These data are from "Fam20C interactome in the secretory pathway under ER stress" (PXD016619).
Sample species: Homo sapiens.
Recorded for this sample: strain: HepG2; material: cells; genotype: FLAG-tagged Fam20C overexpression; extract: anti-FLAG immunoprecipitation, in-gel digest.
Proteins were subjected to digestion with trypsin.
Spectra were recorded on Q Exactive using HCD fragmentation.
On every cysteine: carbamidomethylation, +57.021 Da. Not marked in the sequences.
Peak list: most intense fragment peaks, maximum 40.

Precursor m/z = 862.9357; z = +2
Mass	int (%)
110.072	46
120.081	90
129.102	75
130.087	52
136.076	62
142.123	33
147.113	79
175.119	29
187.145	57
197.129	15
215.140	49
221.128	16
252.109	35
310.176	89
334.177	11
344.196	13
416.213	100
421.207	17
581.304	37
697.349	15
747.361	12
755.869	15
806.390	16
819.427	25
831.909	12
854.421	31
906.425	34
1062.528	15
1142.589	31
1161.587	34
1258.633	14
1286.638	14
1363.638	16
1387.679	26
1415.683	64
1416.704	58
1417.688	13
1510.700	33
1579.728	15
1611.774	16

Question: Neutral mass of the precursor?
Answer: Multiplying (m/z − 1.00728) by 2 gives a neutral mass of 1723.857 Da.

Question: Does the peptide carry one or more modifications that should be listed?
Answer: No modifications to list.

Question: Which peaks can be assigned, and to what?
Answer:
147.113 → y1 +K
310.176 → y2 +Y
906.425 → y7
1062.528 → y8 +R
1161.587 → y9 +V
581.304 → y9++
1363.638 → y11 +SD
1510.700 → y12 +F
755.869 → y12++
1611.774 → y13 +T
806.390 → y13++
215.140 → b2 +IT
819.427 → b7
1286.638 → b11
1415.683 → b12 +E
129.102 → y1-H2O
130.087 → y1-NH3
421.207 → y3-H2O
1258.633 → y10-H2O
747.361 → y12-NH3++
197.129 → b2-H2O
344.196 → b3-H2O
187.145 → a2
854.421 → precursor-NH3++
120.081 → imm. F
136.076 → imm. Y

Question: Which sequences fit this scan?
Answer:
  ITFSDVRPNQQEYK	0.99

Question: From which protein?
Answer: Myopalladin (MYPN, Q86TC9), residues 891 to 904.

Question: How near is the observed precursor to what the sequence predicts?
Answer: From the calculated m/z, 862.9338, an error of +2.3 ppm follows.